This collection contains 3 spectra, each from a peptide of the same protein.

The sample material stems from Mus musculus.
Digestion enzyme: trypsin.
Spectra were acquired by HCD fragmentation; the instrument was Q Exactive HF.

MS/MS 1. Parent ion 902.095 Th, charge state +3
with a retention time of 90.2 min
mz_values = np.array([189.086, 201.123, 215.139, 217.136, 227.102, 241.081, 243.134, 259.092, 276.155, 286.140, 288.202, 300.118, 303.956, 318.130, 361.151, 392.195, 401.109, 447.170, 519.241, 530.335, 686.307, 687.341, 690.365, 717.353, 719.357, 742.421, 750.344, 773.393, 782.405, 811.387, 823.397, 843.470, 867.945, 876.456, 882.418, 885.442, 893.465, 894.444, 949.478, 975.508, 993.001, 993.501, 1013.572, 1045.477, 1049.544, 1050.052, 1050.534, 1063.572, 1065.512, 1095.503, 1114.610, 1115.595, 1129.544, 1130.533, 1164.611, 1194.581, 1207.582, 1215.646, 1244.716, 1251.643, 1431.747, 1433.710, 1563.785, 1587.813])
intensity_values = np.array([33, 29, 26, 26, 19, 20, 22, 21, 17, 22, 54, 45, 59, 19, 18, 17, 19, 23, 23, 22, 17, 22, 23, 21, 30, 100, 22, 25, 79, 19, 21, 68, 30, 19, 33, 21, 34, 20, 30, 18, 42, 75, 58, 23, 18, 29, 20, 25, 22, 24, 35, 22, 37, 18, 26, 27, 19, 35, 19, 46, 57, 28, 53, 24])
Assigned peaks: [(530.34, "y4+"), (742.42, "y6+ +PD"), (843.47, "y7+ +T"), (1013.57, "y9+ +GL"), (1114.61, "y10+ +T"), (1215.65, "y11+ +T"), (1431.75, "y13+ +SE"), (1587.81, "y15+ +GV"), (867.95, "y16++ +F"), (949.48, "y17++ +Y"), (993.00, "y18++ +S"), (1049.54, "y19++ +L"), (1129.54, "y20++ +C(cam)"), (189.09, "b2+ +ST"), (318.13, "b3+ +E"), (447.17, "b4+ +E"), (300.12, "b3-H2O+"), (361.15, "int C(cam)LS"), (993.50, "y18++ M+1"), (1050.05, "y19++ M+1")]
Best match: STEEC(cam)LSYFGVSETTGLTPDQVKR (99%)

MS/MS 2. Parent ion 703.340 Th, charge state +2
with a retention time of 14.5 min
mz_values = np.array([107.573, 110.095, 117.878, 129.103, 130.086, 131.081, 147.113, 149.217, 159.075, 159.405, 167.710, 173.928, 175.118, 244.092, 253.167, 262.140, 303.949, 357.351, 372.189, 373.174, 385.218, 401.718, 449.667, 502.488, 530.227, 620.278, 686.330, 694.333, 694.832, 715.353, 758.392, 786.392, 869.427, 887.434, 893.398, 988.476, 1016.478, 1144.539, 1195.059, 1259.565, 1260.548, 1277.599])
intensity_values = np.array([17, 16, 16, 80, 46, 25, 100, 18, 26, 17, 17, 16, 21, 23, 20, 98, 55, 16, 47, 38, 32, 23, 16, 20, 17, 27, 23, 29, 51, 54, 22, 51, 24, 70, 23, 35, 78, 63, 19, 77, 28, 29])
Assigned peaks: [(147.11, "y1+ +K"), (262.14, "y2+ +D"), (893.40, "y8+"), (385.22, "b3+ +IRD"), (715.35, "b6+ +QMA"), (786.39, "b7+ +A"), (887.43, "b8+ +T"), (1016.48, "b9+ +E"), (1144.54, "b10+ +Q"), (1259.57, "b11+ +D"), (129.10, "y1-H2O+"), (130.09, "y1-NH3+"), (372.19, "y3-H2O+"), (373.17, "y3-NH3+"), (253.17, "b2-NH3+"), (869.43, "b8-H2O+"), (758.39, "a7+"), (694.33, "precursor-H2O++"), (694.83, "precursor-NH3++"), (244.09, "int DQ")]
Best match: IRDQMAATEQDK (99%)

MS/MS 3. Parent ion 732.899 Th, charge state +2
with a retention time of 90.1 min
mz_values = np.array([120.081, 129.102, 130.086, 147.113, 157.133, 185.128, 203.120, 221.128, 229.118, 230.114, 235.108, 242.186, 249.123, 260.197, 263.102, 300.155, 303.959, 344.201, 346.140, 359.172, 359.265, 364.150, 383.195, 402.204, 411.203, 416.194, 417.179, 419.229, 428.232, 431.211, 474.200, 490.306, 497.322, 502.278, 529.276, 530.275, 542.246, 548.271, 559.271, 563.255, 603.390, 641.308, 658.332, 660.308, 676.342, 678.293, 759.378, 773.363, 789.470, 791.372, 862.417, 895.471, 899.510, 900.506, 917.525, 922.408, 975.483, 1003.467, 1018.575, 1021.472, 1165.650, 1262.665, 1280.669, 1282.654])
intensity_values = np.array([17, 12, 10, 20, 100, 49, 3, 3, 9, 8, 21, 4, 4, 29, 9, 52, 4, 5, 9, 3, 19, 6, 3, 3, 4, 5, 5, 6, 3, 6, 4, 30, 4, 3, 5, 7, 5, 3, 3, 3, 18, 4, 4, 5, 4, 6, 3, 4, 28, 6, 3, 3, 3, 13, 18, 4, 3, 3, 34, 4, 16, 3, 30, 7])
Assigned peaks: [(147.11, "y1+ +K"), (260.20, "y2+ +L"), (359.27, "y3+ +V"), (490.31, "y4+ +M"), (603.39, "y5+ +L"), (789.47, "y6+ +W"), (917.53, "y7+ +Q"), (1018.58, "y8+ +T"), (1165.65, "y9+ +F"), (1280.67, "y10+ +D"), (185.13, "b2+ +AL"), (300.16, "b3+ +D"), (548.27, "b5+ +FT"), (129.10, "y1-H2O+"), (130.09, "y1-NH3+"), (242.19, "y2-H2O+"), (900.51, "y7-NH3+"), (1262.67, "y10-H2O+"), (157.13, "a2+"), (221.13, "int FT-CO"), (229.12, "int LD"), (230.11, "int TQ"), (235.11, "int DF-CO"), (249.12, "int FT"), (263.10, "int DF"), (344.20, "int LMV"), (346.14, "int DFT-H2O"), (364.15, "int DFT"), (416.19, "int TQW"), (428.23, "int QWL"), (431.21, "int WLM"), (529.28, "int TQWL"), (530.28, "int WLMV"), (559.27, "int QWLM"), (120.08, "imm F")]
Best match: ALDFTQWLMVLK (99%)

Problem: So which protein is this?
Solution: Sarcoplasmic/endoplasmic reticulum calcium ATPase 1 (Atp2a1, Q8R429).

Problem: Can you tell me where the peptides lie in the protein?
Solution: STEECLSYFGVSETTGLTPDQVKR (8-31), IRDQMAATEQDK (235-246), ALDFTQWLMVLK (961-972).

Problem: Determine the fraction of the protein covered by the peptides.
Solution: Coverage 5% (48/994 residues).